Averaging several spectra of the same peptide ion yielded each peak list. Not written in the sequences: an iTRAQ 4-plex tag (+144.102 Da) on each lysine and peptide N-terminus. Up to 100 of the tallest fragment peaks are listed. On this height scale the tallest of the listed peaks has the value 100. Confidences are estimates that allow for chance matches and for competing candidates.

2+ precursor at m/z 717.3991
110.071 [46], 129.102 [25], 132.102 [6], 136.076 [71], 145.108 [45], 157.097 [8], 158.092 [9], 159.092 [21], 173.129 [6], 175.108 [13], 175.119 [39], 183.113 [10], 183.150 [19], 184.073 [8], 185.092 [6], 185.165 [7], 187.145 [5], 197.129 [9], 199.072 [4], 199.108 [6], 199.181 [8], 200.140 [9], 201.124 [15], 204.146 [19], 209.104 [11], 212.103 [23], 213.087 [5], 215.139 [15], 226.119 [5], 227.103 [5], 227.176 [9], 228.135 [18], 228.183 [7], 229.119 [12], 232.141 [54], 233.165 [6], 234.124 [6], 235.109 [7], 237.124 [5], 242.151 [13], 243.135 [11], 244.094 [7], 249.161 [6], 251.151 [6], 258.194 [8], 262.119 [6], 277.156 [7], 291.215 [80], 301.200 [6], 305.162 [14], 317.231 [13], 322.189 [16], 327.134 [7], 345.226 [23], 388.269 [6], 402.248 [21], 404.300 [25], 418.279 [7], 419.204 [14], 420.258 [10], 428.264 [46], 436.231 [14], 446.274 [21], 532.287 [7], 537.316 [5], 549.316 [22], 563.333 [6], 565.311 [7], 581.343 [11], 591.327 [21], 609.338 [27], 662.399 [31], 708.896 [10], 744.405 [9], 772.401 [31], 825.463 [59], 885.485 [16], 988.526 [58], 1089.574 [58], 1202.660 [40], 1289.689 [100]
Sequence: SLTYYLLNFR
ID confidence: high, 99%
Calculated mass: 1432.7836 Da | Matched intensity: 60% | Residues the ladder does not order: none
Fragment assignments:
136.076,immonium Y
145.108,whole tag
158.092,y1-NH3
175.119,y1
187.145,internal-LT-CO
197.129,internal-LT-H2O
199.181,internal-LL-CO
200.140,internal-LN-CO
204.146,a1
215.139,internal-LT
227.176,internal-LL
228.135,internal-LN
232.141,b1
234.124,internal-NF-CO
249.161,internal-YL-CO
262.119,internal-NF
277.156,internal-YL
305.162,y2-NH3
317.231,a2
322.189,y2
327.134,internal-YY
345.226,b2
418.279,a3
419.204,y3-NH3
428.264,b3-H2O
436.231,y3
446.274,b3
532.287,y4-NH3
549.316,y4
581.343,a4
591.327,b4-H2O
609.338,b4
662.399,y5
744.405,a5
772.401,b5
825.463,y6
885.485,b6
988.526,y7
1089.574,y8
1202.660,y9

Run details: The sample was obtained from Plasmodium falciparum. The fragmentation method was HCD.